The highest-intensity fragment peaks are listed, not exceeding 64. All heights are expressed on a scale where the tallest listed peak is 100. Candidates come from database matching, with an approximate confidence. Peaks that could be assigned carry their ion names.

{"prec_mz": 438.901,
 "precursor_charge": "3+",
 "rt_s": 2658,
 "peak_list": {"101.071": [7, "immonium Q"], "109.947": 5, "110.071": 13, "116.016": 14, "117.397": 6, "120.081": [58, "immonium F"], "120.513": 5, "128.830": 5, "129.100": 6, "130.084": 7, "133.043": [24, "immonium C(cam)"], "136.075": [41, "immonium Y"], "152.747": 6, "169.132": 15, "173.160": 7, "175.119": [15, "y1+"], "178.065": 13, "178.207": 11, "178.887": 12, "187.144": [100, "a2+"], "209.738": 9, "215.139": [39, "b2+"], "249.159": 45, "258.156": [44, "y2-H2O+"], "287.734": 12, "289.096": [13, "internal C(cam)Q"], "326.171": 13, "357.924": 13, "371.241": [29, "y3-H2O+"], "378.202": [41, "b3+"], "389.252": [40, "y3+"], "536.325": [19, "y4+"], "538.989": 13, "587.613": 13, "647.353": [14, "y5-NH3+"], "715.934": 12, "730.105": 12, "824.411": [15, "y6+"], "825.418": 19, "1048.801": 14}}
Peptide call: TIYIC(cam)QFLTR
Probability: 99%
Lower-ranked matches: -
Calculated mass: 1313.6802 Da

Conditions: Conditions of this sample: run type: standard. The technique used to fragment the peptides was HCD. The sample consists of synthetic peptides.